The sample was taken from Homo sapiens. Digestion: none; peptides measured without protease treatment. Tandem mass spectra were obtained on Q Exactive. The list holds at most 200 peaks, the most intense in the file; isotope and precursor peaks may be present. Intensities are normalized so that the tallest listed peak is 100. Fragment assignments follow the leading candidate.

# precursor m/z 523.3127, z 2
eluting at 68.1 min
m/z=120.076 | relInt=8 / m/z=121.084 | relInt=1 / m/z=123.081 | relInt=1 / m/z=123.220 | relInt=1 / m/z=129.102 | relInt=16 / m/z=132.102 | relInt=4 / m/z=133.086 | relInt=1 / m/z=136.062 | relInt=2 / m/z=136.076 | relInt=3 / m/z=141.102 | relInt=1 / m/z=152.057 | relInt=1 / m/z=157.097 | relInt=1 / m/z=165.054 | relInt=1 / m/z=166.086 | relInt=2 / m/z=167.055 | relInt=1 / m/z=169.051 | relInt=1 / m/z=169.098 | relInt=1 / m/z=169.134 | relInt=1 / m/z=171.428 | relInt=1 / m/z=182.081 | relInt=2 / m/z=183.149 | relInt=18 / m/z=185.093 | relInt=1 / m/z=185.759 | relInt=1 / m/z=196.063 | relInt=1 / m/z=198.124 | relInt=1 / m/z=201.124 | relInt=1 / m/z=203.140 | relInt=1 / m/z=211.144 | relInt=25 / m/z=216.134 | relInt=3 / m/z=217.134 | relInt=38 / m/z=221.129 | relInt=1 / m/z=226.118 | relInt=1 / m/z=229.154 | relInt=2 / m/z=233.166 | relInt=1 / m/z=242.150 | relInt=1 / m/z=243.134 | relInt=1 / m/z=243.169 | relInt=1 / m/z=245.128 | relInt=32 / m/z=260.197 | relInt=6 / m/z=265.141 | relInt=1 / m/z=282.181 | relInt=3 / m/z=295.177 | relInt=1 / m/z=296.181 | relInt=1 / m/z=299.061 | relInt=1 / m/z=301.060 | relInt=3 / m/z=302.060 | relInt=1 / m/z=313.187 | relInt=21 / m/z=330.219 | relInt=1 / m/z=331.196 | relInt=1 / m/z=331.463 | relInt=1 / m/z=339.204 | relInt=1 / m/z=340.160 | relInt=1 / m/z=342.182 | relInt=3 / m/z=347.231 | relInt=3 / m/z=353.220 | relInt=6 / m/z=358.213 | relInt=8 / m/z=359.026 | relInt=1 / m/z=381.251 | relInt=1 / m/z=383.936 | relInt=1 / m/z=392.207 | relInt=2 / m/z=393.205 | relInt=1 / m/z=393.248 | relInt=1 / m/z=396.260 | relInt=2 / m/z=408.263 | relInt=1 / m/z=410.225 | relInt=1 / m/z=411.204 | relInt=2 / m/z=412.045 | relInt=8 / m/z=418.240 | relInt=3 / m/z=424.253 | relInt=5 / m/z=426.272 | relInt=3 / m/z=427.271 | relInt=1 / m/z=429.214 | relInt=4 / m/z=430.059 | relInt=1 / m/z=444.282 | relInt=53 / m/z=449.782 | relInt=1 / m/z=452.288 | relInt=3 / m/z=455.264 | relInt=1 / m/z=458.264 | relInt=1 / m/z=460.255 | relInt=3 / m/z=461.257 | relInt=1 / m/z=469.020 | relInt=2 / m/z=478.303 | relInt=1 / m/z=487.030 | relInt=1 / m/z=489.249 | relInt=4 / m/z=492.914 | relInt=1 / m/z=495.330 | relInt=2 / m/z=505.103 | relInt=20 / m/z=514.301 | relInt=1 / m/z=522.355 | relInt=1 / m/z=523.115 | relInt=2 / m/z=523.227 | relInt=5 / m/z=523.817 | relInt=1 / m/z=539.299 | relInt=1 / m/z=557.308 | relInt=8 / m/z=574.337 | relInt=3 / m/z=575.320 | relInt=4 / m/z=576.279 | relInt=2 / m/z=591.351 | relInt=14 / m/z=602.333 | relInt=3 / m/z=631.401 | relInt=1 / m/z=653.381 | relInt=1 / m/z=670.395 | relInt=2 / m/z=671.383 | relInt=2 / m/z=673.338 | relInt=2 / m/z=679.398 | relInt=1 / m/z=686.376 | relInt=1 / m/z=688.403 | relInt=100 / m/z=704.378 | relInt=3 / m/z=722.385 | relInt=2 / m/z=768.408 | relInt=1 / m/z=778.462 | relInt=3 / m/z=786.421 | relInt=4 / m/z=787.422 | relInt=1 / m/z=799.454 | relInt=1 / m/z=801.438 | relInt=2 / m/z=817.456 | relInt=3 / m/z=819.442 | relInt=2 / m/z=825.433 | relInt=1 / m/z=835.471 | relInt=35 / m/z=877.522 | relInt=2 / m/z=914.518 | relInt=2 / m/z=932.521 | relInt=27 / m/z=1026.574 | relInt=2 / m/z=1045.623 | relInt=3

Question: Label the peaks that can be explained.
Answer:
132.10	y1
157.10	internal PS-CO
183.15	a2
185.09	internal PS
198.12	internal SK-H2O
211.14	b2
216.13	internal SK
217.13	internal PF-CO
243.17	y2-NH3
245.13	internal PF
260.20	y2
295.18	internal PSK-H2O
313.19	internal PSK
330.22	a3
342.18	internal PFP
347.23	y3
358.21	b3
418.24	y7^2
426.27	y4-H2O
427.27	a4
429.21	internal PFPS
444.28	y4
455.26	b4
460.26	internal FPSK
461.26	internal FPSK isotope
489.25	internal PFPF
514.30	parent-H2O^2
557.31	internal PFPSK
574.34	a5
591.35	y5
602.33	b5
670.40	y6-H2O
671.38	y6-NH3
673.34	internal PFPFPS
688.40	y6
768.41	b7-H2O
786.42	b7
787.42	b7 isotope
817.46	y7-H2O
835.47	y7
914.52	b8
932.52	y8

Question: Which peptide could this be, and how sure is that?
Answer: LPFPFPSKL
How sure: very strong
Could also be: none close

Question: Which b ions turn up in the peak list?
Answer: b2, b3, b4, b5, b7 and b8.

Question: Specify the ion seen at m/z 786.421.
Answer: m/z 786.421 is assigned as b7, that is, the first 7 residues (LPFPFPS), charge 1+.

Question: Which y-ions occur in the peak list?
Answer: y1, y2, y3, y4, y5, y6, y7 and y8.